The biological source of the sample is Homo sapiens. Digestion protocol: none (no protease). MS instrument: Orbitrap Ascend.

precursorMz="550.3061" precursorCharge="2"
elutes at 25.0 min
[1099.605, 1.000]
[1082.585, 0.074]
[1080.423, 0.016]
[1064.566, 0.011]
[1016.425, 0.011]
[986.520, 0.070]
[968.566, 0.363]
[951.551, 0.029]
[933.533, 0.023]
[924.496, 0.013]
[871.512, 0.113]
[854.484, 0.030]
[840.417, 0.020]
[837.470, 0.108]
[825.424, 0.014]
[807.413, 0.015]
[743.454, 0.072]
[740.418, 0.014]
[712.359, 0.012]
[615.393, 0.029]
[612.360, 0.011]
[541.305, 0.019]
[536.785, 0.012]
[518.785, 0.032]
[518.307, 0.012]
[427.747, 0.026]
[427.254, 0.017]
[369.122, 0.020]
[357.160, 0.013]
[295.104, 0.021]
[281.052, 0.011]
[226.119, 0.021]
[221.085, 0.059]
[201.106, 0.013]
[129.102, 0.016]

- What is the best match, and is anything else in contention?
  1. MPQQARQKL	near certain

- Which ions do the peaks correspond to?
  * 201.106 = a(2)
* 357.160 = b(3)
* 427.747 = y(7)-NH3 2+
* 541.305 = prec-H2O 2+
* 615.393 = y(5)
* 712.359 = b(6)
* 743.454 = y(6)
* 840.417 = b(7)
* 854.484 = y(7)-NH3
* 871.512 = y(7)
* 968.566 = y(8)
* 1099.605 = prec

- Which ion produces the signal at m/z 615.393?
  The peak at m/z 615.393 is the ion y(5), which here means the last 5 residues (ARQKL), charge 1+.

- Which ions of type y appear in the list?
  y5, y6, y7 and y8.